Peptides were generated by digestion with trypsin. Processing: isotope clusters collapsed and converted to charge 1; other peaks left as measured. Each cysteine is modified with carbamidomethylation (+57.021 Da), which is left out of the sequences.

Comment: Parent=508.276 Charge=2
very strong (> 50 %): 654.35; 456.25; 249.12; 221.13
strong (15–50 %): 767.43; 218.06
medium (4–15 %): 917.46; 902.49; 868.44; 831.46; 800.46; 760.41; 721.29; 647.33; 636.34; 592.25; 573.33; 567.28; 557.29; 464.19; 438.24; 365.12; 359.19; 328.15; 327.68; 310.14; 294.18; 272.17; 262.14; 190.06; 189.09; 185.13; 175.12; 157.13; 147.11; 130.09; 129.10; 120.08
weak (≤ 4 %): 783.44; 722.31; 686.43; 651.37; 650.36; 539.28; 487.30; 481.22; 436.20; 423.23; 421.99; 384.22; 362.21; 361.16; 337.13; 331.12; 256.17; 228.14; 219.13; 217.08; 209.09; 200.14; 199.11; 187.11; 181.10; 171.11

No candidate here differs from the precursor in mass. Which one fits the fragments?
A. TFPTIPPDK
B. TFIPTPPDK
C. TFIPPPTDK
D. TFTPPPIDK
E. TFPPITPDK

(B)
Matched fragment ions of the b and y series: 7 for A, 11 for B, 9 for C, 5 for D and 7 for E.

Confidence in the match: almost certain
Annotation:
147.11	y1
262.14	y2
359.19	y3
456.25	y4
557.29	y5
654.35	y6
327.68	y6^2+
767.43	y7
384.22	y7^2+
249.12	b2
362.21	b3
129.10	y1-18
130.09	y1-17
438.24	y4-18
539.28	y5-18
636.34	y6-18
221.13	a2
171.11	int. PT-28
181.10	int. PT-18
199.11	int. PT
310.14	int. PPD
120.08	F immonium